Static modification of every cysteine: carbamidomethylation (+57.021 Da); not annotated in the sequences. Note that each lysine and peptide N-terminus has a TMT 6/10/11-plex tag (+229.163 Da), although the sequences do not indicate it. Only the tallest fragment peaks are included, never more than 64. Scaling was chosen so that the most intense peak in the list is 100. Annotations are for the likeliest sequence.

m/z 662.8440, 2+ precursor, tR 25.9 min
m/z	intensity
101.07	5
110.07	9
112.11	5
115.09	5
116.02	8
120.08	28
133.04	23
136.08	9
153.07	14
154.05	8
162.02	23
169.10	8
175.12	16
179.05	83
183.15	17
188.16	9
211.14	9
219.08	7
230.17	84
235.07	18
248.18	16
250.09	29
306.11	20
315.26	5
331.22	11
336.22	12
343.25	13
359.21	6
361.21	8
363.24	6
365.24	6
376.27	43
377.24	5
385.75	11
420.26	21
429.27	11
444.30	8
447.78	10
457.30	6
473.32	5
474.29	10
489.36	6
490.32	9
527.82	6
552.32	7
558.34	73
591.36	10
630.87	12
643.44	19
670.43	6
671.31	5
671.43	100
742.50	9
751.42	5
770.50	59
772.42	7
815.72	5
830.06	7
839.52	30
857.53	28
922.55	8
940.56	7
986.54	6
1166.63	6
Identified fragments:
671.43  b4
230.17  intact tag
179.05  y1
558.34  b3
770.50  b5
839.52  b6-18
250.09  y2
857.53  b6
133.04  imm. C(cam)
306.11  internal SM(ox)A
643.44  a4
331.22  b1
742.50  a5
444.30  b2
940.56  b7-64
Hits:
- TLNLVSM(ox)AAC (prob. 99%)
Mods: oxidation on M7; Share of listed intensity explained: 54%; Cleavages seen: 8 of 9; From protein: Ovoinhibitor (SPINK5, P10184); Protein positions: 508-517; Measured neutral mass: 1323.673 Da; Order taken from the database: M7-A8

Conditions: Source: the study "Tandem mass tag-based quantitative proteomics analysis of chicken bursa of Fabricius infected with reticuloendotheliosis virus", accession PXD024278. The analysed material came from Gallus gallus. Sample conditions: strain: specific-pathogen-free chicken; material: bursa of Fabricius; fraction: 8. Enzyme used for proteolysis: trypsin. The fragmentation method was HCD, and the measurements were made on Q Exactive Plus.